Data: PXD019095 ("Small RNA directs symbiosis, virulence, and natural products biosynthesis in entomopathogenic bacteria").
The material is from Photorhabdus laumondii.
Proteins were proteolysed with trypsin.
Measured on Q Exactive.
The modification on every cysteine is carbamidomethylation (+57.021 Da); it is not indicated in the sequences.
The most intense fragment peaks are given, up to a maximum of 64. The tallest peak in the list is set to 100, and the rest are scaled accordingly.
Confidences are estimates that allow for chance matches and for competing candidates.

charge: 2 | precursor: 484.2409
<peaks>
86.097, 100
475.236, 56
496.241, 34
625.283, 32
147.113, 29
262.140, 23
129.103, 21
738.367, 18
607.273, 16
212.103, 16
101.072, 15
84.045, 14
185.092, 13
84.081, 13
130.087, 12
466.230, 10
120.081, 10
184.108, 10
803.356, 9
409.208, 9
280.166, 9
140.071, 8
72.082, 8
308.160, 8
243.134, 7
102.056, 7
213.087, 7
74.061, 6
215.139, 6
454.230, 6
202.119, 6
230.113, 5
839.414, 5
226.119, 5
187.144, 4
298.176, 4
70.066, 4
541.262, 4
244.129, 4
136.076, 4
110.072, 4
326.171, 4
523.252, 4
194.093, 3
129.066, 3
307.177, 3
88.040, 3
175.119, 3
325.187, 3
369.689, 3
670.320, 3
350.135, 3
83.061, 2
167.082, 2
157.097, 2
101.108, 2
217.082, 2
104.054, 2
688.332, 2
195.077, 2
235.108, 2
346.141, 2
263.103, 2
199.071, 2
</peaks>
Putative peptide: QTIESFDK
Probability correct: 99%
Close rivals: n/a
Mods: none; Molecular formula: C42H66N10O16; Theoretical neutral mass: 966.4658 Da; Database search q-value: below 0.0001; Protein match: Glycosyltransferase family 2 protein (GPY51_10495, A0A6L9JIP7); Precursor neutral mass: 966.467 Da
Fragment assignments:
147.11  y1
262.14  y2
409.21  y3
496.24  y4
625.28  y5
738.37  y6
369.69  y6++
839.41  y7
230.11  b2
129.10  y1-H2O
130.09  y1-NH3
244.13  y2-H2O
607.27  y5-H2O
212.10  b2-H2O
213.09  b2-NH3
325.19  b3-H2O
326.17  b3-NH3
454.23  b4-H2O
541.26  b5-H2O
688.33  b6-H2O
803.36  b7-H2O
101.07  a1
202.12  a2
475.24  p-H2O++
187.14  internal TI-CO
199.07  internal ES-H2O
215.14  internal TI
217.08  internal ES
235.11  internal SF
243.13  internal IE
263.10  internal FD
350.14  internal SFD
74.06  Imm-T
84.05  Imm-E-H2O
84.08  Imm-K-NH3
86.10  Imm-L/I
88.04  Imm-D
101.11  Imm-K
102.06  Imm-E
120.08  Imm-F